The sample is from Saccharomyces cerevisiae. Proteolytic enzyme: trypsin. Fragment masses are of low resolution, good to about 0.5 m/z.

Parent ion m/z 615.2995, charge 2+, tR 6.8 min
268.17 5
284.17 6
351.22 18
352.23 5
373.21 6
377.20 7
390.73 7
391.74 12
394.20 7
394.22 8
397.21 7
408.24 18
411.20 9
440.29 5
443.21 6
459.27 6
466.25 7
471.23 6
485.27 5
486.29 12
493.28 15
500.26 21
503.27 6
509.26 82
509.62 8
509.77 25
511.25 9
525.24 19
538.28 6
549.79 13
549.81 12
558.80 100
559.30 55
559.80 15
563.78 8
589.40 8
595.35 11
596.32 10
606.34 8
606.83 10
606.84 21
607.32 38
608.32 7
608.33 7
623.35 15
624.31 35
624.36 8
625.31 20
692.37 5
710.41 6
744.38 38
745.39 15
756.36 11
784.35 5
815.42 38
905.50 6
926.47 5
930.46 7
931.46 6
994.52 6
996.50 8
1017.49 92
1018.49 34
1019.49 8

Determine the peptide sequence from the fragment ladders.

The precursor at m/z 615.2995, charge 2+, has a neutral mass of 1228.584 Da.

With water plus a proton (19.018) as the starting point, the y ladder from the C-terminus reads:
y? 394.22: +375.20 = an open gap
y? 493.28: +99.06 = V
y? 607.32: +114.04 = N
y? 744.38: +137.06 = H
y? 815.42: +71.04 = A
y? 930.46: +115.04 = D
y? 1017.49: +87.03 = S
From the end of the y ladder to the whole peptide (MH+): 212.10 = a gap that could be D + P, or L/I + V

From a start of one proton (1.007), the b ions read from the N-terminal end:
b? 486.29: +485.28 = an open gap
b? 623.35: +137.06 = H
b? 996.50: +373.15 = an open gap
Step from the final b ion to the whole peptide (MH+ - H2O): 215.08 = a gap that could be K/Q + S, or N + T

Between the cleavages of b 996.50 and y 394.22, by the precursor mass: 160.12 = C(+57.02)

So far the sequence reads (212.10 Da)SDAHNVC[+57.0215](215.08 Da), with masses in place of the unread parts.

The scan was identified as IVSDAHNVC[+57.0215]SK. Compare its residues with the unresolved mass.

IV accounts for the 212.10 gap (calc. 212.152).
SK accounts for the 215.08 gap (calc. 215.127).
Its calculated mass is 1228.587 Da, and the precursor gives 1228.584.

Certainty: almost certain
Identified fragments: 377.20 is y3-NH3; 394.22 is y3; 397.21 is b4-H2O; 408.24 is y7²⁺; 486.29 is b5; 493.28 is y4; 500.26 is y9-H2O²⁺; 509.26 is y9²⁺; 549.79 is y10-H2O²⁺; 558.80 is y10²⁺; 589.40 is y5-H2O; 595.35 is a6; 607.32 is y5; 608.32 is y5 iso1; 623.35 is b6; 744.38 is y6; 745.39 is y6 iso1; 815.42 is y7; 930.46 is y8; 996.50 is b9; 1017.49 is y9; 1018.49 is y9 iso1